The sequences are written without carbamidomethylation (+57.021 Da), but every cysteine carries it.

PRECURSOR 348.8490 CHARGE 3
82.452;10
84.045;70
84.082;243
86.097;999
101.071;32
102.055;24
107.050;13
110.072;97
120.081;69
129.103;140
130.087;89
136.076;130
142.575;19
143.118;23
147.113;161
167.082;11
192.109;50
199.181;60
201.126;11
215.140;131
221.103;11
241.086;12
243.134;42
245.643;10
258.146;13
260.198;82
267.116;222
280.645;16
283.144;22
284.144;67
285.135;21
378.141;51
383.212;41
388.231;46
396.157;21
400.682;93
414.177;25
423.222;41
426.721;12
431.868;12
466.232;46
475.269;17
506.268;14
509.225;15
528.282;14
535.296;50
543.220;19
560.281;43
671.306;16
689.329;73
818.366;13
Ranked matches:
  ILEEHFEK (prob. 0.99)
PTMs: none
Molecular formula: C48H73N11O15
Monoisotopic mass: 1043.5288 Da
Error: -3.4 ppm
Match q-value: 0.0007
Order not shown by the fragments: F6-E7
Interpreted peaks:
82.452;10 [n/a]
84.045;70 [imm E-H2O]
84.082;243 [imm K-NH3]
86.097;999 [imm L/I]
101.071;32 [n/a]
102.055;24 [imm E]
107.050;13 [n/a]
110.072;97 [imm H]
120.081;69 [imm F]
129.103;140 [y1-H2O]
130.087;89 [y1-NH3]
136.076;130 [n/a]
142.575;19 [n/a]
143.118;23 [n/a]
147.113;161 [y1]
167.082;11 [n/a]
192.109;50 [n/a]
199.181;60 [a2]
201.126;11 [n/a]
215.140;131 [internal LE-CO]
221.103;11 [n/a]
241.086;12 [n/a]
243.134;42 [internal LE]
245.643;10 [n/a]
258.146;13 [y2-H2O]
260.198;82 [n/a]
267.116;222 [n/a]
280.645;16 [y4++]
283.144;22 [n/a]
284.144;67 [n/a]
285.135;21 [internal HF]
378.141;51 [n/a]
383.212;41 [n/a]
388.231;46 [n/a]
396.157;21 [n/a]
400.682;93 [y6-H2O++]
414.177;25 [internal EHF]
423.222;41 [y3]
426.721;12 [n/a]
431.868;12 [n/a]
466.232;46 [y7++]
475.269;17 [n/a]
506.268;14 [n/a]
509.225;15 [n/a]
528.282;14 [n/a]
535.296;50 [n/a]
543.220;19 [internal EEHF]
560.281;43 [y4]
671.306;16 [y5-H2O]
689.329;73 [y5]
818.366;13 [y6]

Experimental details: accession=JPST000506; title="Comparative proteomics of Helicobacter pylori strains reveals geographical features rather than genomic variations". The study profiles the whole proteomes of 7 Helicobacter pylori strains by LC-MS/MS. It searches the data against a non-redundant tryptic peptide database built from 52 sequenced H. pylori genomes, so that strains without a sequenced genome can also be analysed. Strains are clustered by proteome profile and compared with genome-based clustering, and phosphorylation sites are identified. Bacterial cell lysates digested with trypsin, with phosphopeptide analysis; LC-MS/MS on Q Exactive and TripleTOF 5600 instruments. Sample details: organism: Helicobacter pylori. Enzyme used for proteolysis: trypsin.